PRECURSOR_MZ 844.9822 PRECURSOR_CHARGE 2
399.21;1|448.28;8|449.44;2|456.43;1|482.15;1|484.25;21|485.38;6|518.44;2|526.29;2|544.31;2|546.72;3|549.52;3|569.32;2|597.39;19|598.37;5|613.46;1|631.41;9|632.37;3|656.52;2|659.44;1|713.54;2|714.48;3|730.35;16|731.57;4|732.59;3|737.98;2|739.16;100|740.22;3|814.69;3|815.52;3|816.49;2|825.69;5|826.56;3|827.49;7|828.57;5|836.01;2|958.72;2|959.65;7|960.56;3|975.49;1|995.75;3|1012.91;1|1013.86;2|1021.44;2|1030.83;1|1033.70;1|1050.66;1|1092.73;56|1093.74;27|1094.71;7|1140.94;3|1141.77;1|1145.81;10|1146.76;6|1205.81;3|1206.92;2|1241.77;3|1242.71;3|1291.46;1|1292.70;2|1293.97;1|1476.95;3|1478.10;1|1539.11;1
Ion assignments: y4 (448.28); y5 (549.52); y9 (959.65); y10 (1145.81); y13 (1476.95); y13++ (739.16); b6 (730.35); b10 (1140.94); b11 (1241.77); b7-H2O (825.69); a7 (815.52); precursor-H2O++ (836.01); y4 M+1 (449.44); b7-H2O M+1 (826.56); y9 M+1 (960.56); b10 M+1 (1141.77); y10 M+1 (1146.76); y13 M+1 (1478.10)
Suggested sequence: VLPSFWIPSLTPEAK(+4) (0.99)
Mods: a SILAC label on K15 | Calculated mass: 1687.9487 Da | Precursor mass error: +0.7 ppm | Intensity explained: 43% | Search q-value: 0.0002 | From protein: Nitric oxide synthase-interacting protein (NOSIP, Q9Y314) | Position in protein: 158-172 | Taxon: Homo sapiens | Residues the ladder does not order: V1-L2, P3-F5, I7-L10, P12-K15

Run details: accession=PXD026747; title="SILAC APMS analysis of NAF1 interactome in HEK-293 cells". The sample comes from Homo sapiens. Recorded for this sample: strain: Flp-In T-REx 293; material: cells; time: 3 h induction. Cleavage enzyme: trypsin. Spectrometer: LTQ Orbitrap Elite. The fragment scans are low resolution (about ±0.5 m/z).